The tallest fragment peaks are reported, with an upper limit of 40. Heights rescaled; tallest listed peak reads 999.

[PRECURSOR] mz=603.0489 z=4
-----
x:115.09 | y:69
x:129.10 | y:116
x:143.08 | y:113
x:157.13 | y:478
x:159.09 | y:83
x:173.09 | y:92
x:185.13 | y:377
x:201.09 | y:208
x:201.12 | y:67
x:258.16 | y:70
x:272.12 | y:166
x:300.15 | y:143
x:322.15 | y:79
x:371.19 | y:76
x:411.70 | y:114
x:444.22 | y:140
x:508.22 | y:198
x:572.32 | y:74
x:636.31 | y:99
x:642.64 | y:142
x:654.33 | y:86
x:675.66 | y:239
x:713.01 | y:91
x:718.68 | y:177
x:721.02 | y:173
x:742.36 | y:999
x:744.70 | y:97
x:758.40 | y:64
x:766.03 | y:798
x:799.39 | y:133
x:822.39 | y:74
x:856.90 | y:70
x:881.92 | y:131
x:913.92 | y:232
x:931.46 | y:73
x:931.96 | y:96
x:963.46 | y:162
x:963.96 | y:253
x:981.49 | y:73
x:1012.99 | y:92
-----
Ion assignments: 322.15 is y(2) +M[Oxidation]R, 508.22 is y(4) +GE, 636.31 is y(5) +K, 822.39 is y(6) +W, 411.70 is y(6)++, 799.39 is y(12)++, 856.90 is y(13)++ +D, 913.92 is y(14)++ +N, 963.46 is y(15)++ +V, 642.64 is y(15)+++, 1012.99 is y(16)++ +V, 675.66 is y(16)+++, 718.68 is y(17)+++ +E, 742.36 is y(18)+++ +A, 766.03 is y(19)+++ +A, 185.13 is b(2) +IA, 258.16 is y(2)-CH4SO, 444.22 is y(4)-CH4SO, 572.32 is y(5)-CH4SO, 758.40 is y(6)-CH4SO, 881.92 is y(14)-CH4SO++, 931.46 is y(15)-CH4SO++, 157.13 is a(2), 115.09 is int AA-CO, 143.08 is int AA, 173.09 is int AE-CO, 201.09 is int AE, 272.12 is int AAE, 300.15 is int AEV, 371.19 is int AAEV, 159.09 is W immonium, 931.96 is y(15)-CH4SO++ isotope, 963.96 is y(15)++ isotope
Proposed peptide: IAAEVVNDKELFEEWKGEM[Oxidation]R
Posterior probability: 99%
Alternative assignments: none found
Modified residues: oxidation on M19; Chemical formula: C106H165N27O35S; Theoretical neutral mass: 2408.1682 Da; Precursor error: -0.7 ppm; Share of listed intensity explained: 90%; Protein's organism: Chlamydomonas reinhardtii; Neutral mass: 2408.166 Da; Residues whose order the peaks leave open: K9-E14, G17-E18, M19-R20

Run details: Taxonomy: Chlamydomonas reinhardtii. Conditions of this sample: material: soluble secretome of mating gametes; extract: SDS-PAGE gel slice, tryptic digest. The protease used was trypsin. Spectra from Orbitrap Fusion.